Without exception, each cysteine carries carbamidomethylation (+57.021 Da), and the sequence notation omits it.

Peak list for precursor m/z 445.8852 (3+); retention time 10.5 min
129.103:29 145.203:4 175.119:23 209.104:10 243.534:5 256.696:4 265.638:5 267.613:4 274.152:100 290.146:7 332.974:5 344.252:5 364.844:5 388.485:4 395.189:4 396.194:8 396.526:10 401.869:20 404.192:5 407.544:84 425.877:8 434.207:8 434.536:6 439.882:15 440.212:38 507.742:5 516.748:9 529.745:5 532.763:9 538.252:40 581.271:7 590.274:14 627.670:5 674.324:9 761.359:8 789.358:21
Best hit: DKERMETRDR (prob. 90%)
Molecular formula: C51H90N20O20S; Calculated mass: 1334.6361 Da; Mass error: -1.7 ppm; Explained intensity: 65%; Cleavages seen: 6 of 9; Protein: Protein PRRC2C-like (LOC113493000, A0A7E5VE28); Protein's organism: Trichoplusia ni; Residues the ladder does not order: E3-R4, M5-E6, T7-R8
Matched peaks: y4++ at 274.152; y9+++ at 407.544; y8-NH3++ at 538.252; p-NH3+++ at 440.212; y1 at 175.119; b6 at 789.358; p-H2O+++ at 439.882; a6 at 761.359; b9++ at 581.271; y2 at 290.146; y8+++ at 364.844; y6++ at 404.192; y4-NH3++ at 265.638

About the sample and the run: The sample was prepared from Trichoplusia ni. Cleavage enzyme: Asp-N. Instrument used: Orbitrap Exploris 480. Fragmentation used: HCD.